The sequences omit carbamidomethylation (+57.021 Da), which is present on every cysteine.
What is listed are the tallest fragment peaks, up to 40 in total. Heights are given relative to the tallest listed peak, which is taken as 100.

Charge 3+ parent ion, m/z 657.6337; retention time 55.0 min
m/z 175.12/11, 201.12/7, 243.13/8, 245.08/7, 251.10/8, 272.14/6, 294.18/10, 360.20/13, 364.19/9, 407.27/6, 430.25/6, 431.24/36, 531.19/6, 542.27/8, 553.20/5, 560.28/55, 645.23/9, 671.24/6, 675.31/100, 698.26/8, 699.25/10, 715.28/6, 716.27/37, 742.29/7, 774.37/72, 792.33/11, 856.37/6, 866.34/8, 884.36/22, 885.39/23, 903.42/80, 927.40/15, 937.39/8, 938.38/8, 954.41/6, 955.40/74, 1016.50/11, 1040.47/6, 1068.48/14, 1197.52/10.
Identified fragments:
m/z 675.31: y6
m/z 903.42: y8
m/z 955.40: b9
m/z 774.37: y7
m/z 560.28: y5
m/z 716.27: b6
m/z 431.24: y4
m/z 884.36: b8
m/z 927.40: a9
m/z 1068.48: b10
m/z 360.20: y3
m/z 1016.50: y9
m/z 175.12: y1
m/z 1197.52: b11
m/z 645.23: b5
m/z 698.26: b6-18
m/z 251.10: a2
m/z 937.39: b9-18
m/z 542.27: y5-18
m/z 866.34: b8-18
m/z 243.13: IE internal
m/z 245.08: DE internal
m/z 531.19: b4
m/z 856.37: a8
m/z 272.14: y2-17
Sequences that fit:
* YDN[Deamidated]HNAPAAIEVDEAANR | 0.80
* YDNHN[Deamidated]APAAIEVDEAANR | 0.15
From protein: Hemocyanin/hexamerin middle domain-containing protein (g.21749, A0A1B6FNL6)
Location: 422-439

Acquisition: Protein cleavage by trypsin. Mass spectrometer: Orbitrap Fusion Lumos.